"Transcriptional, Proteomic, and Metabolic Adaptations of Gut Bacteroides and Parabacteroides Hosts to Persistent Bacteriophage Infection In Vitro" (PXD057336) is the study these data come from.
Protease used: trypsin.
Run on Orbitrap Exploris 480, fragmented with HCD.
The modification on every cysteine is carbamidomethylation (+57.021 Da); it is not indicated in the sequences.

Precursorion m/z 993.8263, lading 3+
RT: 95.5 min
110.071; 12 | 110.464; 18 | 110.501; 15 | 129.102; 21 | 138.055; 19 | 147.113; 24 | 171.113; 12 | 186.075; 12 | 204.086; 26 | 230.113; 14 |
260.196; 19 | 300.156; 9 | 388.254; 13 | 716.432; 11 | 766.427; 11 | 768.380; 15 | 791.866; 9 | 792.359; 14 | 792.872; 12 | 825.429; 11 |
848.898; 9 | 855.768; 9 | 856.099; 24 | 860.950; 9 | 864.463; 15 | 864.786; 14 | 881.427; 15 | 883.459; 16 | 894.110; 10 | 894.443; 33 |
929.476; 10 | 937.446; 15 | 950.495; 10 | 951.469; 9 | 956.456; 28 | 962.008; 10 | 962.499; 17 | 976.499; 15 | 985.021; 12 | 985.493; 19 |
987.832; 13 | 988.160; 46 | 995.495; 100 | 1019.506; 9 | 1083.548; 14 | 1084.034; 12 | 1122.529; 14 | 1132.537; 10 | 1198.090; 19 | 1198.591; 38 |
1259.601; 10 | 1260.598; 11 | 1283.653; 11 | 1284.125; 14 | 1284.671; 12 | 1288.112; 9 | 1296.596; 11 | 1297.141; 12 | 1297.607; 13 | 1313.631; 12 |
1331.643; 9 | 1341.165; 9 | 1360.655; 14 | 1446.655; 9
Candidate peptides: not identified
Precursor neutral mass: 2978.457 Da